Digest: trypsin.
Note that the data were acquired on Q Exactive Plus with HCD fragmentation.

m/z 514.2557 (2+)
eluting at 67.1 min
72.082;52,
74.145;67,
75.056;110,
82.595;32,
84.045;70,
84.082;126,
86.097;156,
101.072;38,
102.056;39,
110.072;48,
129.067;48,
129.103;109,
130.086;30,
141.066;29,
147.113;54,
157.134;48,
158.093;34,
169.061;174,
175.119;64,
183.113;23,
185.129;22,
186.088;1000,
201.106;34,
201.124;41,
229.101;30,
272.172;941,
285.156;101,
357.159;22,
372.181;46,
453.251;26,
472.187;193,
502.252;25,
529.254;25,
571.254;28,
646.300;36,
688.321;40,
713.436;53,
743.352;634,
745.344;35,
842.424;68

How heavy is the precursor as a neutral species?
1026.497 Da, which is the difference m/z − 1.00728 multiplied by 2.

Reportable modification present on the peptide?
No reportable modification.

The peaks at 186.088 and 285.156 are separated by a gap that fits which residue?
The observed gap, 99.068, agrees with the residue mass of valine (V), 99.068.

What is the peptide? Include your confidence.
GQVPMQDPR, 0.99

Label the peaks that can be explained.
186.088 b2+, 272.172 y2+, 743.352 y6+, 472.187 int PMQD, 169.061 b2-NH3+, 285.156 b3+, 84.045 immonium Q-NH3, 842.424 y7+, 175.119 y1+, 72.082 immonium V, 372.181 y6++, 101.072 immonium Q, 646.300 y5+, 158.093 a2+, 201.106 int PM-CO, 229.101 int PM, 357.159 int PMQ

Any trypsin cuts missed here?
No.

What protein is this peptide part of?
Cleavage stimulation factor subunit 2 (Cstf2, Q8BIQ5), residues 295 to 303.

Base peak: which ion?
The peak at m/z 186.088 is the ion b2+, which here means the first 2 residues (GQ), charge 1+.